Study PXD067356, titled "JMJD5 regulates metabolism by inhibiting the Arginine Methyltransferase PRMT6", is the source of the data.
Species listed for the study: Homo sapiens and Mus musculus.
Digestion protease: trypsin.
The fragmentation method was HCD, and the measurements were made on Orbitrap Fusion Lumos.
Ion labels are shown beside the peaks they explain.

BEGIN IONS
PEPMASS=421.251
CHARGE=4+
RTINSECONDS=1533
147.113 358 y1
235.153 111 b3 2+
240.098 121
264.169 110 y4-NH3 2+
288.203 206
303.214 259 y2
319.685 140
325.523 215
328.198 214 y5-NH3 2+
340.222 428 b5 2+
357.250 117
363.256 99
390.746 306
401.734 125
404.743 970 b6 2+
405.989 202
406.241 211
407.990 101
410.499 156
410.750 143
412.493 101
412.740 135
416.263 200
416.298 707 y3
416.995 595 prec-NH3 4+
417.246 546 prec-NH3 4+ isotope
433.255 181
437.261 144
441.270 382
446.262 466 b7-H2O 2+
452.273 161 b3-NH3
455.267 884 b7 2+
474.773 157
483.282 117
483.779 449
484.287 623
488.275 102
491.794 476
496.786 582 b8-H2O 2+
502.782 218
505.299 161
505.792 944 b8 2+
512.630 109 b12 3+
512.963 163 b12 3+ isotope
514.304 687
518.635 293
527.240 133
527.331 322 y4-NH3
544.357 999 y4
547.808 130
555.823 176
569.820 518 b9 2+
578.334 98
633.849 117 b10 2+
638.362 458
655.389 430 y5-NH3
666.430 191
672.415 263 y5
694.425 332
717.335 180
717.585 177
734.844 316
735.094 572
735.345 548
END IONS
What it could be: {"[Carbamyl]-RIRPLETTQQIRK": "probable, 85%"}
Mods: carbamylation on the N-terminus
Matched intensity: 51%
Cleavages seen: 9 of 12
Order not fixed by the main ion series: R1-R3, P4-L5